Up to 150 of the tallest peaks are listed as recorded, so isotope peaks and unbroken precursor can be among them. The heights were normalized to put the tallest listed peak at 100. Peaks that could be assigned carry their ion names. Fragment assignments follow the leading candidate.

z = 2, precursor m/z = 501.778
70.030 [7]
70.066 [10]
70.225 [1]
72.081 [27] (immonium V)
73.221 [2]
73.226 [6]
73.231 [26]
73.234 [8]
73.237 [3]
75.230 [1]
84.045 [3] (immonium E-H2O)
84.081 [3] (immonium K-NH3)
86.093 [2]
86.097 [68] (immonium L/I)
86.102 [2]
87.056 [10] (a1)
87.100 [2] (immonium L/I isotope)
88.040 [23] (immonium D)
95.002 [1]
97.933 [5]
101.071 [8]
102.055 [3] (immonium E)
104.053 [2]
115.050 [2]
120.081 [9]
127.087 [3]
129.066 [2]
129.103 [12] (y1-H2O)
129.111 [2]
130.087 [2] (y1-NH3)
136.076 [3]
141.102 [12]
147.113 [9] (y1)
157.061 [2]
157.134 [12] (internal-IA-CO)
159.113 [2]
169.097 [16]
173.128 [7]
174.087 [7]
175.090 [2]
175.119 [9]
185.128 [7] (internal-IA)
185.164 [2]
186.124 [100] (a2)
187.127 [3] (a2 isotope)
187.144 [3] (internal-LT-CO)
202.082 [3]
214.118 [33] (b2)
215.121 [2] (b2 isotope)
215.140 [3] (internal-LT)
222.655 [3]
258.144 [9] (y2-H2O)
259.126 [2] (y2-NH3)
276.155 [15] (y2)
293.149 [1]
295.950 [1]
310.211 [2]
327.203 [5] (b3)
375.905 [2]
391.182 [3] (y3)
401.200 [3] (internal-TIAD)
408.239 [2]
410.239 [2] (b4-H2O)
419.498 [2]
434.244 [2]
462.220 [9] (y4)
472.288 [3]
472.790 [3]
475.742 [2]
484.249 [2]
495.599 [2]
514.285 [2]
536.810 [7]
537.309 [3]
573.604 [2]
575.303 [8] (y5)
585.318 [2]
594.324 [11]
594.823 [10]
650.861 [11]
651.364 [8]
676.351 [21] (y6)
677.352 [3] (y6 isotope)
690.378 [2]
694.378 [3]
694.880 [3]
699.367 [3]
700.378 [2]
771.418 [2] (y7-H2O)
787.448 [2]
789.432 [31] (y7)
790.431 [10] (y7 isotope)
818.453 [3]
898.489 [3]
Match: NVLTIADEK 0.99
Elemental formula: C43H75N11O16 | Theoretical neutral mass: 1001.5393 Da | Explained intensity: 62% | Bond coverage: 7 of 8 | Protein match: Macro domain-containing protein (NEMVEDRAFT_v1g201589, A7RST0) | Species: Nematostella vectensis

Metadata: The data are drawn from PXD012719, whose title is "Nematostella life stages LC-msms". Organism(s): Nematostella vectensis. Proteins were proteolysed with trypsin. The fragmentation method was HCD, and the measurements were made on Q Exactive.